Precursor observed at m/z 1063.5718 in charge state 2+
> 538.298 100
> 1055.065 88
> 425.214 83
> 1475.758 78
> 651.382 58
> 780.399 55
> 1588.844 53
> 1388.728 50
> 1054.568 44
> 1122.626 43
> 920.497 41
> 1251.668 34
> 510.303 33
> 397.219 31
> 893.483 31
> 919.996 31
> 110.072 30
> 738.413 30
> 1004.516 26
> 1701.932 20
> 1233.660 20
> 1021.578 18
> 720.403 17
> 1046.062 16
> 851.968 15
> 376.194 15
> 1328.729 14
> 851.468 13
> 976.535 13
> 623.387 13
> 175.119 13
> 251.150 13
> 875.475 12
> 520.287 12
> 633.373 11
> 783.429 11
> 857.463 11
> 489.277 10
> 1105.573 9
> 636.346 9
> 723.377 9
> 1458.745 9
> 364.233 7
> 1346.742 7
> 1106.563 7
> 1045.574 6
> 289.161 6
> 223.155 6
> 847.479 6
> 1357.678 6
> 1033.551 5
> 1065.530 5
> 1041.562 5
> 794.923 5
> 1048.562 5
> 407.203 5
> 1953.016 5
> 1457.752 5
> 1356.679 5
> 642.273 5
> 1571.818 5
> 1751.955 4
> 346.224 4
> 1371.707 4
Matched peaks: 175.119 [y1], 289.161 [y2], 376.194 [y3], 489.277 [y4], 636.346 [y5], 723.377 [y6], 780.399 [y7], 893.483 [y8], 1021.578 [y9], 1122.626 [y10], 1251.668 [y11], 1388.728 [y12], 1475.758 [y13], 1588.844 [y14], 794.923 [y14++], 1701.932 [y15], 851.468 [y15++], 919.996 [y16++], 425.214 [b4], 538.298 [b5], 651.382 [b6], 738.413 [b7], 875.475 [b8], 1004.516 [b9], 1233.660 [b11], 1346.742 [b12], 1371.707 [y12-NH3], 1457.752 [y13-H2O], 1458.745 [y13-NH3], 1571.818 [y14-NH3], 407.203 [b4-H2O], 520.287 [b5-H2O], 633.373 [b6-H2O], 720.403 [b7-H2O], 857.463 [b8-H2O], 1328.729 [b12-H2O], 397.219 [a4], 510.303 [a5], 623.387 [a6], 847.479 [a8], 1054.568 [p-H2O++], 1055.065 [p-NH3++], 223.155 [int(LH-CO)], 251.150 [int(LH)], 364.233 [int(LHL)], 110.072 [H immonium], 851.968 [y15++ M+1], 920.497 [y16++ M+1]
Interpretation: SSLHLLSHETKIGSFLSNR (0.99)
PTMs: none; Formula: C93H152N28O29; Monoisotopic mass: 2125.1280 Da; Bonds covered: 16 of 18; Species: Homo sapiens; Precursor neutral mass: 2125.129 Da; Stretches of unproven order: S1-L3

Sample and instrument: Sampled organism(s): Homo sapiens. For digestion, trypsin was used. Method used for fragmentation: HCD.